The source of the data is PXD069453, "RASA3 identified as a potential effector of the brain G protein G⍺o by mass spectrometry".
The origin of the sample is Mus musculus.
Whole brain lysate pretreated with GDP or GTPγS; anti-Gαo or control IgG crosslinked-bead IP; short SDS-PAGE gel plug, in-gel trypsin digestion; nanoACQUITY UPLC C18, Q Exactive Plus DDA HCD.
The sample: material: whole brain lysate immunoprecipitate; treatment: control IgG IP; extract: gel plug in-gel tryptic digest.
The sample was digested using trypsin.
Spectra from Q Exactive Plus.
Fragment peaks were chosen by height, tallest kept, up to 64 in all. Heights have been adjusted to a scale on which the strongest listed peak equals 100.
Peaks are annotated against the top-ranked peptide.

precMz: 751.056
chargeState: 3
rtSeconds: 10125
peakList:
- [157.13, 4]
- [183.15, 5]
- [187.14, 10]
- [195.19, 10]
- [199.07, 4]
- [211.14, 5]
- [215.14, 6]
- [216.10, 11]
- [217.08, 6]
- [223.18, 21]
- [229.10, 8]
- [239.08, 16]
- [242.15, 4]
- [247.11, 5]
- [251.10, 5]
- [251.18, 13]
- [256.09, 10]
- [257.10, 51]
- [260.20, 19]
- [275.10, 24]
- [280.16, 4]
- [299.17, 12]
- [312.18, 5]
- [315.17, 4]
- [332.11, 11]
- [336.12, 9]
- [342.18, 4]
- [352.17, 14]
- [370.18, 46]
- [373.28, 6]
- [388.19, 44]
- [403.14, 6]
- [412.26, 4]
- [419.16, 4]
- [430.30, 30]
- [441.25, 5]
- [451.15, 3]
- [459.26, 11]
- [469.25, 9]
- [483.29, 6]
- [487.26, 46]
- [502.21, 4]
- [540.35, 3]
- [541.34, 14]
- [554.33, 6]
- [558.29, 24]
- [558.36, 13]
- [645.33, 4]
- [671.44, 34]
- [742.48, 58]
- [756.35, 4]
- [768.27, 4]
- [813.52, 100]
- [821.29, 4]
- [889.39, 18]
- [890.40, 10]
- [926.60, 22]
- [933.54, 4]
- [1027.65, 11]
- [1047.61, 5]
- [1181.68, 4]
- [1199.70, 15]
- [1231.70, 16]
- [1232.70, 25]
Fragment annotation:
187.14,y3^2
199.07,int(SE-18)
215.14,int(TL)
217.08,int(SE)
242.15,int(IQ)
247.11,a2
257.10,b2-18
260.20,y2
275.10,b2
299.17,int(IQG)
332.11,int(SED)
336.12,int(DYG)
370.18,b3-18
373.28,y3
388.19,b3
403.14,int(ASED)
412.26,int(IQGL)
430.30,y4
451.15,int(DYGD)
459.26,a4
469.25,b4-18
487.26,b4
541.34,y5-17
558.36,y5
645.33,b6
671.44,y6
742.48,y7
756.35,b7-18
813.52,y8
926.60,y9
1027.65,y10
1181.68,y12-18
1199.70,y12
Top candidate: [Acetyl]-MTLVASEDYGDTLAAIQGLLK (0.90)
Monoisotopic mass: 2250.1454 Da; Bond coverage: 14 of 20; Protein's organism: Mus musculus; Precursor neutral mass: 2250.146 Da